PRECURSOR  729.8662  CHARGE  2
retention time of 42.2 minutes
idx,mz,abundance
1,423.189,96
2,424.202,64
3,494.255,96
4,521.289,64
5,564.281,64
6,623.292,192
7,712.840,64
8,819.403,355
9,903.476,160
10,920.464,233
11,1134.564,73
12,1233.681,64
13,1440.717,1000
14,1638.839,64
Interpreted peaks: y4 = 623.292 | y6 +PV = 819.403 | y7 +T = 920.464 | y9 +DV = 1134.564 | b4-17 = 423.189
Ranked matches:
  QPVDVTPVWMMR (probable, 90%)
Mods: none; Molecular formula: C65H103N17O17S2; Explained intensity: 37%; Bonds covered: 4 of 11; Taxon: Escherichia coli; Precursor neutral mass: 1457.718 Da

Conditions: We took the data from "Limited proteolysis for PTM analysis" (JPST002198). Purified protein subjected to limited proteolysis with trypsin; peptides analysed by LC-MS/MS on a TripleTOF 5600. Digestion: trypsin. Analysis was carried out on TripleTOF 5600.